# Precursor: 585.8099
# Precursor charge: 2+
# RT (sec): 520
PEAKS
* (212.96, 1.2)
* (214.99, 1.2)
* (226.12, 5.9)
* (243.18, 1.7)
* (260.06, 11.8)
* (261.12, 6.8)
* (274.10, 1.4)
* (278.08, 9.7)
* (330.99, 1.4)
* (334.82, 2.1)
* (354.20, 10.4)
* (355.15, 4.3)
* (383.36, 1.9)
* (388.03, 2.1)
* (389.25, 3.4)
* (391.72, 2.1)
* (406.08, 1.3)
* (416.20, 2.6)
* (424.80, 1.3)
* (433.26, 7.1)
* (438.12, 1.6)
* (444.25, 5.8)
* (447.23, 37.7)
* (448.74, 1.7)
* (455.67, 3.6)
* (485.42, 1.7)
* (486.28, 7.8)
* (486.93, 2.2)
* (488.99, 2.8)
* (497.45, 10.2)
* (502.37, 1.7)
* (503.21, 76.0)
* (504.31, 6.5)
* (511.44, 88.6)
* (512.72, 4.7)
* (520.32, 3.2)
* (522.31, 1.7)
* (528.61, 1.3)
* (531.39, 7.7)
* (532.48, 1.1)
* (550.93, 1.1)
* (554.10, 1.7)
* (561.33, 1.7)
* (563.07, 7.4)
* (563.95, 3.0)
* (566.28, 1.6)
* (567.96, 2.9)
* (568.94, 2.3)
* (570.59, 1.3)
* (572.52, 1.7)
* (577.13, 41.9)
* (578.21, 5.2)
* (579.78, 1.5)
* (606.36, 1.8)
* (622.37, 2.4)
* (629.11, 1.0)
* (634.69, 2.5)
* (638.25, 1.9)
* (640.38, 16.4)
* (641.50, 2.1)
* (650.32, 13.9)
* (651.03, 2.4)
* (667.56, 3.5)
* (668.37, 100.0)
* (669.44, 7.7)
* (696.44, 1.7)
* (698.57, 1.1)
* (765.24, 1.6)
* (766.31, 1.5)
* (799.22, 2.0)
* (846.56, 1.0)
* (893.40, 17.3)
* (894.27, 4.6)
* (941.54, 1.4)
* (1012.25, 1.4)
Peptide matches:
#1 [+229.1629]-TLSHPQQM, probability 99%
Elemental formula: C47[13C]4H84N13[15N]O15S
Theoretical neutral mass: 1169.6066 Da
Error: -1.1 ppm
Backbone bonds with an ion: 5 of 7
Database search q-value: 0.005
Species: Homo sapiens
Observed mass: 1169.605 Da
Termini: one end was not made by the enzyme
Fragment ions: 260.06 [y2-H2O]; 278.08 [y2]; 416.20 [a2]; 444.25 [b2]; 447.23 [b6^2]; 486.28 [y4-NH3]; 503.21 [y4]; 504.31 [y4 M+1]; 511.44 [b7^2]; 531.39 [b3]; 532.48 [b3 M+1]; 577.13 [p-H2O^2]; 640.38 [y5 or a4]; 650.32 [b4-H2O]; 668.37 [b4]; 669.44 [b4 M+1]; 893.40 [b6]; 894.27 [b6 M+1]

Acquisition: This sample is of Homo sapiens origin. Experimental condition: material: nuclear lysate; extract: streptavidin enrichment of biotin-tagged chromatin proteins. Digestion protease: trypsin. Fragmentation was carried out by CID, with LTQ Orbitrap as the instrument. Low-resolution MS/MS; allow 0.5 m/z on fragment masses.